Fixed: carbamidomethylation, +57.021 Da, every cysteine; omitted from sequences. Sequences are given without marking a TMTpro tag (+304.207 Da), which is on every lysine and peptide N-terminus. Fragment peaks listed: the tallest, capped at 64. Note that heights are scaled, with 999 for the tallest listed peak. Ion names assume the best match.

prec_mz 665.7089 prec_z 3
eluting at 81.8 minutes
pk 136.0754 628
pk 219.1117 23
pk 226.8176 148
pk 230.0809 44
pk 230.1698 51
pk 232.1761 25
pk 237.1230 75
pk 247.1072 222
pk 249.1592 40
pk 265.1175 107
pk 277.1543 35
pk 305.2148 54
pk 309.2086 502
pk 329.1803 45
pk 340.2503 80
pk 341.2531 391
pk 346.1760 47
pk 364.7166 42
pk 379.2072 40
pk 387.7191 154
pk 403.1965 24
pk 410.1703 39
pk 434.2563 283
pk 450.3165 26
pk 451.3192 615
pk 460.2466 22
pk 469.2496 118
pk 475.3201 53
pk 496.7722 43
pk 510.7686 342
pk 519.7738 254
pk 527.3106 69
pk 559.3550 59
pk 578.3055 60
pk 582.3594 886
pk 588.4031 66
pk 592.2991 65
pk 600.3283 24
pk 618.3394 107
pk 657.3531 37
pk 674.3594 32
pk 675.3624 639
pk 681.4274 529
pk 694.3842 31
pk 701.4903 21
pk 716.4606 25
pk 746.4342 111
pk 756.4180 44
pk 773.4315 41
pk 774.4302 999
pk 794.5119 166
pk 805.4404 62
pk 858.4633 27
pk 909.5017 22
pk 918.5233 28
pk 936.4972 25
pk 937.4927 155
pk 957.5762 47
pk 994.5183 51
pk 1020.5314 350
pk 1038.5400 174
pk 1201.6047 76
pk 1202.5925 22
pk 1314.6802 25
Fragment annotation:
451.3192 → y1 +K
582.3594 → y2 +M
681.4274 → y3 +V
794.5119 → y4 +L
957.5762 → y5 +Y
434.2563 → b1 +E
618.3394 → b3 +PS
675.3624 → b4 +G
774.4302 → b5 +V
937.4927 → b6 +Y
1038.5400 → b7 +T
1201.6047 → b8 +Y
1314.6802 → b9 +L
600.3283 → b3-H2O
657.3531 → b4-H2O
756.4180 → b5-H2O
1020.5314 → b7-H2O
746.4342 → a5
909.5017 → a6
237.1230 → internal YT-CO
247.1072 → internal YT-H2O
249.1592 → internal YL-CO
265.1175 → internal YT
277.1543 → internal YL
136.0754 → immonium Y
305.2148 → tag ion
Possible sequences:
1. EPSGVYTYLVMK, probability 0.99
Elemental formula: C80[13C]14H149N15[15N]4O25S
Precursor mass error: +0.2 ppm
Share of listed intensity explained: 67%
Organism: Bdellovibrio bacteriovorus
Order taken from the database: P2-S3

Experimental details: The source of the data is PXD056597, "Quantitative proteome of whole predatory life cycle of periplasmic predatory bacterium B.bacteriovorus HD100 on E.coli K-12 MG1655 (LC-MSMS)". Source organism: Bdellovibrio bacteriovorus HD100. Recorded for this sample: strain: HD100 and K-12 MG1655; material: cell pellet; genotype: wild type; medium: Ca/HEPES buffer. Enzyme used for proteolysis: trypsin. Recorded on Orbitrap Fusion Lumos.